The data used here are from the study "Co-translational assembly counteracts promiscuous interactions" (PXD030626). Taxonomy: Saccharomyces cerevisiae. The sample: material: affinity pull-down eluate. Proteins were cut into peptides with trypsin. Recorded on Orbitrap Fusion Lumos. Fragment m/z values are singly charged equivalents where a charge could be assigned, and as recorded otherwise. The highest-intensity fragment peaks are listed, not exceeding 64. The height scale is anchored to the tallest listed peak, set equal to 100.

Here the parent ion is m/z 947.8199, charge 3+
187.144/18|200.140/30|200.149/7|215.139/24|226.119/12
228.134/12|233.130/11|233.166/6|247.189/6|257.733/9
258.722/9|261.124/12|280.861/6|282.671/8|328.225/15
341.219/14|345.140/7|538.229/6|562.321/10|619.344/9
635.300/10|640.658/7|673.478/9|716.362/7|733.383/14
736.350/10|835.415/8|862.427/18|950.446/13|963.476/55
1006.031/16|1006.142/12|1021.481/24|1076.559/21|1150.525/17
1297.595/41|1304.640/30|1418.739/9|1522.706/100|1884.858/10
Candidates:
* TIIVASLFLPYTPQFEADVTNSDTAK, probability 90%
PTMs: none
Elemental formula: C130H201N29O42
Calculated mass: 2840.4484 Da
Error: -3.7 ppm
Explained intensity: 52%
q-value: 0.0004
Protein: Trehalose synthase complex regulatory subunit TPS3 (TPS3, P38426)
Location: 2-27
Organism: Saccharomyces cerevisiae
Fragment ions: 635.300 y6, 736.350 y7, 835.415 y8, 950.446 y9, 1021.481 y10, 1150.525 y11, 1297.595 y12, 1522.706 y14, 215.139 b2, 328.225 b3, 200.140 y2-H2O, 187.144 a2, 226.119 int. PQ, 233.130 int. PY-CO, 261.124 int. PY